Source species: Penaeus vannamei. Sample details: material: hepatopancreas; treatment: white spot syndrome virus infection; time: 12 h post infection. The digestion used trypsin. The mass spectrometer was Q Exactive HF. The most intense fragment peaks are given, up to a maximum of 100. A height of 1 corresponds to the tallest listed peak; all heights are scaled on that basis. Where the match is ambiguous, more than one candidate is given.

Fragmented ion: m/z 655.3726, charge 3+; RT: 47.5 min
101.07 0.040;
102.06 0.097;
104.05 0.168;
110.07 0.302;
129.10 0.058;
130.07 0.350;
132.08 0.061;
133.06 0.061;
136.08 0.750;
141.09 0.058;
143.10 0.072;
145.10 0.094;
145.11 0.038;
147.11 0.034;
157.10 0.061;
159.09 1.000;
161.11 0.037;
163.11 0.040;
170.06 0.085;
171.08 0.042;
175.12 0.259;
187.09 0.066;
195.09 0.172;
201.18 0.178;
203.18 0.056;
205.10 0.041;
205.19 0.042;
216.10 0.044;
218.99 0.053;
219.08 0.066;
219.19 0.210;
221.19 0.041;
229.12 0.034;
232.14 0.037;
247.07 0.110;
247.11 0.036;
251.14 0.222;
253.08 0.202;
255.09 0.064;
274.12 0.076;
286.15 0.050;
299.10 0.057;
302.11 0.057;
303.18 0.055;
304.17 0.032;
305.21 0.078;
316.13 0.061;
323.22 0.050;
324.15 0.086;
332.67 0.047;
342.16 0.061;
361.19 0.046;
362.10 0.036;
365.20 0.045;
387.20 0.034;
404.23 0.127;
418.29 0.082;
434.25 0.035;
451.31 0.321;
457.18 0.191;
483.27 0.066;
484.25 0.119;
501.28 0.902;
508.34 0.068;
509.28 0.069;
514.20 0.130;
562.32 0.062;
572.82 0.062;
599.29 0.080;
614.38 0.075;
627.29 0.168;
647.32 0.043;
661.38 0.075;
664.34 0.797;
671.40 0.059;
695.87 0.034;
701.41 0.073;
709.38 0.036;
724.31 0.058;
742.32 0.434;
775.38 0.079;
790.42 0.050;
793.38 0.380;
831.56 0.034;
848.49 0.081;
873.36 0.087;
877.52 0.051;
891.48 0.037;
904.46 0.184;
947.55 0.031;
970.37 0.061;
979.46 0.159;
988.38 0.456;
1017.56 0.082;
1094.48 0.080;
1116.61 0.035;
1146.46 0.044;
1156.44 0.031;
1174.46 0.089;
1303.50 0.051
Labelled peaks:
mz,ion
451.31,y1
614.38,y2
701.41,y3
848.49,y4
947.55,y5
434.25,b1
562.32,b2
661.38,b3
790.42,b4
904.46,b5
1017.56,b6
1116.61,b7
101.07,imm(Q)
102.06,imm(E)
136.08,imm(Y)
305.21,tag ion
Sequence: [iTRAQ8plex]-EQVENIVFSYK[iTRAQ8plex], highly likely, 90%
Modified residues: an iTRAQ 8-plex tag on the N-terminus and an iTRAQ 8-plex tag on K11
Calculated mass: 1963.0876 Da
Error: +4.3 ppm
Intensity explained: 17%
Backbone bonds with an ion: 10 of 10
Protein: Transmembrane protein adipocyte-associated 1 (C7M84_022808, A0A423U5Q3)
Location: 140-150
Observed mass: 1963.096 Da
Residues the ladder does not order: none